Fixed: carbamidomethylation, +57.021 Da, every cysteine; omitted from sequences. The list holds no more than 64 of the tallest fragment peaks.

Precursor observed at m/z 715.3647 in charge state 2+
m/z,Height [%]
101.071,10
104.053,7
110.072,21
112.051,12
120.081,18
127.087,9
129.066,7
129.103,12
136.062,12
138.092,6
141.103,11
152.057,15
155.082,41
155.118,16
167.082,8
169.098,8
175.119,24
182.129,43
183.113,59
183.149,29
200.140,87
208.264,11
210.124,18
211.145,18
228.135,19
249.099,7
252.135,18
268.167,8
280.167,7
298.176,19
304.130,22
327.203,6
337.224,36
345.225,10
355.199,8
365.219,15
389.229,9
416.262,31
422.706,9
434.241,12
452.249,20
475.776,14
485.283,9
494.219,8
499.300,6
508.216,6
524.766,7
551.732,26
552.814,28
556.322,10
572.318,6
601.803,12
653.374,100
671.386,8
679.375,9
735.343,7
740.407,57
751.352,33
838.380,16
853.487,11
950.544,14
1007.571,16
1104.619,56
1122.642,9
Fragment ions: 175.119 y1+ | 345.225 y3+ | 416.262 y4+ | 751.352 y7+ | 838.380 y8+ | 524.766 y10++ | 601.803 y12++ | 228.135 b2+ | 679.375 b7+ | 499.300 y5-H3PO4+ | 556.322 y6-H3PO4+ | 653.374 y7-H3PO4+ | 740.407 y8-H3PO4+ | 853.487 y9-H3PO4+ | 950.544 y10-H3PO4+ | 475.776 y10-H3PO4++ | 1007.571 y11-H3PO4+ | 1104.619 y12-H3PO4+ | 552.814 y12-H3PO4++ | 210.124 b2-H2O+ | 101.071 a1+ | 200.140 a2+ | 127.087 int. PG-CO | 129.066 int. AG | 155.082 int. PG | 183.149 int. PL-CO | 211.145 int. PL | 252.135 int. PGP | 268.167 int. GPL | 280.167 int. PLS-H2O | 298.176 int. PLS | 355.199 int. GPLS | 365.219 int. PGPL | 452.249 int. PGPLS
Top hit: QVPGPLSPGT[+79.9663]AGLR, 99%
Mods: phosphorylation on T10
Intensity explained: 64%
Bonds covered: 7 of 13
Neutral mass: 1428.715 Da

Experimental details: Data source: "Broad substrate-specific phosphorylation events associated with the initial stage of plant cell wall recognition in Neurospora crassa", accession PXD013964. Sample origin: Neurospora crassa. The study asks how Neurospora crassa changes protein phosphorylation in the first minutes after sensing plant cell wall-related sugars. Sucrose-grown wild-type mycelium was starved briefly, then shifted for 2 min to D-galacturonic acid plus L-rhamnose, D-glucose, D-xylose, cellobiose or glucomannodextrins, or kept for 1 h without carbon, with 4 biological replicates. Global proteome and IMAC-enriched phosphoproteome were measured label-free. The experiment used Q Exactive as its mass spectrometer.